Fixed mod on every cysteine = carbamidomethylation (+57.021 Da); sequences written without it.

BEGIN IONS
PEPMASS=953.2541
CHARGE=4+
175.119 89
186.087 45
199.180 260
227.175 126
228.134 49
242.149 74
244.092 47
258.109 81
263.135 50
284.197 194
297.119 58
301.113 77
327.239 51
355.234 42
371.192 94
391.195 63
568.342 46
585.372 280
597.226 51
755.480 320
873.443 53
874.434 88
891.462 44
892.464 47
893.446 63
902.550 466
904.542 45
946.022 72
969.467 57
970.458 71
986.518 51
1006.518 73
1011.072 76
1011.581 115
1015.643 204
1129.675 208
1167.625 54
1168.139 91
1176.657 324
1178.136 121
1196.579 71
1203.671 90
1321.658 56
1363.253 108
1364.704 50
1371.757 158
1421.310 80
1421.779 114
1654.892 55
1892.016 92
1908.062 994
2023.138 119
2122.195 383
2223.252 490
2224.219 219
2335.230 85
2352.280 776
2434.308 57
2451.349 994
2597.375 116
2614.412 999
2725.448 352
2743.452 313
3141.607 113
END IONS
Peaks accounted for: 175.119 y1, 585.372 y5, 755.480 y7, 902.550 y8, 1015.643 y9, 1129.675 y10, 1654.892 y15, 1908.062 y17, 1011.072 y18++, 2122.195 y19, 2223.252 y20, 2352.280 y21, 1176.657 y21++, 2451.349 y22, 2614.412 y23, 1371.757 y24++, 3141.607 y28, 227.175 b2, 284.197 b3, 355.234 b4, 969.467 b10, 1196.579 b12, 568.342 y5-NH3, 946.022 y17-NH3++, 2335.230 y21-NH3, 1167.625 y21-H2O++, 1168.139 y21-NH3++, 2434.308 y22-NH3, 2597.375 y23-NH3, 2725.448 y24-NH3, 199.180 a2, 327.239 a4, 186.087 int GQ, 228.134 int VQ, 242.149 int LGA, 244.092 int NE, 258.109 int GAE, 301.113 int GNE, 371.192 int LGAE, 391.195 int VQY, 1011.581 y18++ M+1
Sequence: LLGAEGQGNEVQYVETTIPRPGAYHNLFGLPLISR - almost certain
Modifications: none; Calculated monoisotopic mass: 3808.9901 Da; Explained intensity: 82%; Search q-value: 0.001; Observed mass: 3808.987 Da

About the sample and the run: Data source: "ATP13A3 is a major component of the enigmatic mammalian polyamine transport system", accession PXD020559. The specimen is from Cricetulus griseus. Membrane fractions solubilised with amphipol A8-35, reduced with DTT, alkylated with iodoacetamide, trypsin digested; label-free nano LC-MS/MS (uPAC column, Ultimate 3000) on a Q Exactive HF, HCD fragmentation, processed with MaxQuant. The sample: strain: CHO cells; material: cells; extract: membrane fraction. Proteins were proteolysed with trypsin. Spectra were acquired on Q Exactive HF. Where isotope peaks gave a fragment's charge, it was converted to its singly charged m/z.